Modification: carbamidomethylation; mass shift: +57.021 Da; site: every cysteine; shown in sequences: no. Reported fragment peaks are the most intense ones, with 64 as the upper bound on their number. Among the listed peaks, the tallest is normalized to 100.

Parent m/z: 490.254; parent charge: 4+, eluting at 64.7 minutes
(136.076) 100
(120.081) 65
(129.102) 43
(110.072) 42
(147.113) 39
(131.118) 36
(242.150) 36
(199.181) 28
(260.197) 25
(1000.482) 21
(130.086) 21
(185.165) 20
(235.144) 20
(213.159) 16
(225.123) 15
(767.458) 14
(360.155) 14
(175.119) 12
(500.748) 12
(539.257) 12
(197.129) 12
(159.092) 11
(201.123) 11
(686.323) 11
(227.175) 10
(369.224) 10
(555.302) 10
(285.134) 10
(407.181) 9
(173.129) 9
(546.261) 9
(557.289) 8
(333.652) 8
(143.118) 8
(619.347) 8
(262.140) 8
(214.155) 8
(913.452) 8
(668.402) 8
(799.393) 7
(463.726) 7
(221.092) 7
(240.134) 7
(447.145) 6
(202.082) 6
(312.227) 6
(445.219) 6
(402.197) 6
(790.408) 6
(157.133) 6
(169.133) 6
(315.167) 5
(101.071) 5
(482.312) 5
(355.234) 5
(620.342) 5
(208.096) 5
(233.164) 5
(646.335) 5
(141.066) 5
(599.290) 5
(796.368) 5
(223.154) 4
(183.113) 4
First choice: VYGTVFHINHGNPFN[Deamidated]LK - probable
Modified residues: deamidation on N15; Formula: C92H132N24O24; Cleavages seen: 5 of 16; Protein match: Glycine N-acyltransferase (GLYAT, Q6IB77); Taxon: Homo sapiens
Assigned peaks: 110.072 = Imm-H | 120.081 = Imm-F | 129.102 = y1-H2O | 130.086 = y1-NH3 | 136.076 = Imm-Y | 147.113 = y1 | 235.144 = a2 | 260.197 = y2 | 360.155 = int(PFN[Deamidated]) | 619.347 = y5 | 646.335 = y11 2+ | 790.408 = y7

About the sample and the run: Sampled organism(s): Homo sapiens. Recorded for this sample: material: liver tissue; method: LC-MS/MS, Q Exactive HF. The digesting enzyme was trypsin. Fragmentation type: HCD.